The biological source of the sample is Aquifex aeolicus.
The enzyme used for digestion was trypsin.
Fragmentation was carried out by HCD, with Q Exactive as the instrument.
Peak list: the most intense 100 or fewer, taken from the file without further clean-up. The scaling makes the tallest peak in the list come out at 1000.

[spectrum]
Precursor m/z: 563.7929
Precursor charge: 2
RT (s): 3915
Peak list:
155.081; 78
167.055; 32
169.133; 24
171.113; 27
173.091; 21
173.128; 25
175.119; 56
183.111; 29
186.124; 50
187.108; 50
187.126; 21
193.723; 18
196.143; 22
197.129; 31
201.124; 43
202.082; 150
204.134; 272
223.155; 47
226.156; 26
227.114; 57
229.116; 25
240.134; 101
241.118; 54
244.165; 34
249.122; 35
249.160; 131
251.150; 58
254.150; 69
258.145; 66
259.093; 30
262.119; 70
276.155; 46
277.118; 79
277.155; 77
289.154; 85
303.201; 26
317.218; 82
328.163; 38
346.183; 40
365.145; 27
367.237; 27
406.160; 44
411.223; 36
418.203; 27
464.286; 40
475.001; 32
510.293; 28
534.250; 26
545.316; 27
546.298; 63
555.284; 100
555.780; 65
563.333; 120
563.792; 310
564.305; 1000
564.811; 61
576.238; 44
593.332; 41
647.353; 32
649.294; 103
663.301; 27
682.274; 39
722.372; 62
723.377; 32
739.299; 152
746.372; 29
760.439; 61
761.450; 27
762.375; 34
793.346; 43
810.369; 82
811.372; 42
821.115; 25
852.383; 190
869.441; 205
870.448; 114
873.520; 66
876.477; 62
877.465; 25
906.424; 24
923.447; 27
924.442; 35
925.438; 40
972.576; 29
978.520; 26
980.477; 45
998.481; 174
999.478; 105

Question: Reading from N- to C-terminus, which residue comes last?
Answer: Lysine [K].

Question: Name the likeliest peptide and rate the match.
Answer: KEFEEFIGK
Estimated probability: 99%

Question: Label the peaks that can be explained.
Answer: prec^2 = 563.792; y2 = 204.134; y7 = 869.441; y8 = 998.481; y7 isotope = 870.448; y8 isotope = 999.478; b2-18 = 240.134; prec-17^2 = 555.284; y3 = 317.218; b6 = 810.369; b2 = 258.145; prec-17^2 isotope = 555.780; y6 = 722.372; b2-17 = 241.118; y2-18 = 186.124; y2-17 = 187.108; b8 = 980.477; internal EFE = 406.160; b6-17 = 793.346; b6 isotope = 811.372; y5 = 593.332; y4 = 464.286; y6 isotope = 723.377; b5 = 663.301; b7 = 923.447; b4 = 534.250; b7-17 = 906.424